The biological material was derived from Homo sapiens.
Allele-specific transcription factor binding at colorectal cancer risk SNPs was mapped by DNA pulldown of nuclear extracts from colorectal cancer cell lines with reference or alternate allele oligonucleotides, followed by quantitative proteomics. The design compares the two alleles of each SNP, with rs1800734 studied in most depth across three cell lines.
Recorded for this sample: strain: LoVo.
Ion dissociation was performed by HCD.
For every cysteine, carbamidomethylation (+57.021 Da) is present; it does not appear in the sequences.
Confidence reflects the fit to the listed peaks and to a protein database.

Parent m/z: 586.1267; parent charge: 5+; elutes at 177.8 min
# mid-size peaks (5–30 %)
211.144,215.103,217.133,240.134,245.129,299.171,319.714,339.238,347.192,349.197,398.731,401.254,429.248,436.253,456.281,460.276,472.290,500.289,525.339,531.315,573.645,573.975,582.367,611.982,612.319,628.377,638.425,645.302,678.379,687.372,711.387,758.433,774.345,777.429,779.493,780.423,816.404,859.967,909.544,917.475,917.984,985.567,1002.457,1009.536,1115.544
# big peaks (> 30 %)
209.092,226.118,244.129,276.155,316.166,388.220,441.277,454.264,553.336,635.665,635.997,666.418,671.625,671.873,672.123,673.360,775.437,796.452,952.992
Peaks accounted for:
* 226.12 = b2-H2O
* 775.44 = y7
* 636.00 = y17+++ isotope
* 673.36 = y18+++
* 635.67 = y17+++
* 316.17 = internal PFA
* 553.34 = internal PLKDV
* 276.16 = y2
* 388.22 = y7++
* 244.13 = b2
* 666.42 = internal PLKDVI
* 952.99 = y17++
* 454.26 = b4
* 796.45 = b7
* 909.54 = b8
* 339.24 = internal KPL
* 531.32 = y5
* 347.19 = y3
* 573.98 = y15+++ isotope
* 245.13 = internal PF
* 612.32 = y16+++ isotope
* 217.13 = internal PF-CO
* 398.73 = b7++
* 917.98 = y16++ isotope
* 500.29 = internal PFAIA
* 456.28 = internal LKDV
* 436.25 = b4-H2O
* 429.25 = internal PFAI
* 628.38 = internal PFAIAK
* 349.20 = b6++
* 859.97 = y15++
* 678.38 = y6
* 215.10 = internal DV
* 582.37 = b5
* 917.48 = y16++
* 611.98 = y16+++
* 777.43 = b14++
* 1009.54 = y18++
* 211.14 = internal PL
* 460.28 = y4
* 573.65 = y15+++
Assignment: DKPLKDVIIADCGKIEVEKPFAIAKE
Conf.: 0.99
Theoretical neutral mass: 2925.5885 Da; Share of listed intensity explained: 69%; Bonds covered: 16 of 25; From protein: Peptidyl-prolyl cis-trans isomerase B (PPIB, P23284); Species: Homo sapiens; Observed mass: 2925.597 Da; Order taken from the database: D1-K2, P3-L4, C12-K14, I15-K19, K25-E26